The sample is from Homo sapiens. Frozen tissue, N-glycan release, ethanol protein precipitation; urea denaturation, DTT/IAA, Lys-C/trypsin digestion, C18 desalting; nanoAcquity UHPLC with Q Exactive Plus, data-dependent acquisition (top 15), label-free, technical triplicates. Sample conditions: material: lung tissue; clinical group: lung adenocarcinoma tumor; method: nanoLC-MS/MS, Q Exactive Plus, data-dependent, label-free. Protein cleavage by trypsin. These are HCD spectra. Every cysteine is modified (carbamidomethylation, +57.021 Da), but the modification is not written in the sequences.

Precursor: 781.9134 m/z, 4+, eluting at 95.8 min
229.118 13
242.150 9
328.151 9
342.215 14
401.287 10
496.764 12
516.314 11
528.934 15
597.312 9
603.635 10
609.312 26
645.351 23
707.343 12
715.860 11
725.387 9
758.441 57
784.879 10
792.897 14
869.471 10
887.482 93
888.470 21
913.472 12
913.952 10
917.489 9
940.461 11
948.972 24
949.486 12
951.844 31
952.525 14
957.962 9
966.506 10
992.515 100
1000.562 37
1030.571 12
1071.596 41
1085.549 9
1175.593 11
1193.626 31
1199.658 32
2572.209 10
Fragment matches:
401.287	y3 +LLR
516.314	y4 +D
645.351	y5 +E
758.441	y6 +L
887.482	y7 +E
1000.562	y8 +I
1071.596	y9 +A
1199.658	y10 +Q
951.844	y24³⁺
869.471	y7-H2O
1175.593	b20-NH3²⁺
229.118	int. LD
242.150	int. IQ
328.151	int. PET
Top hit: [+43.0058]-DLPETLNELHLDHNKIQAIELEDLLR
Reliability: 0.85
Modifications: carbamylation on the N-terminus
Theoretical neutral mass: 3123.6200 Da
Precursor mass error: +1.4 ppm
Cleavages seen: 9 of 25
Residues the ladder does not order: D1-L2, P3-I16, L24-R26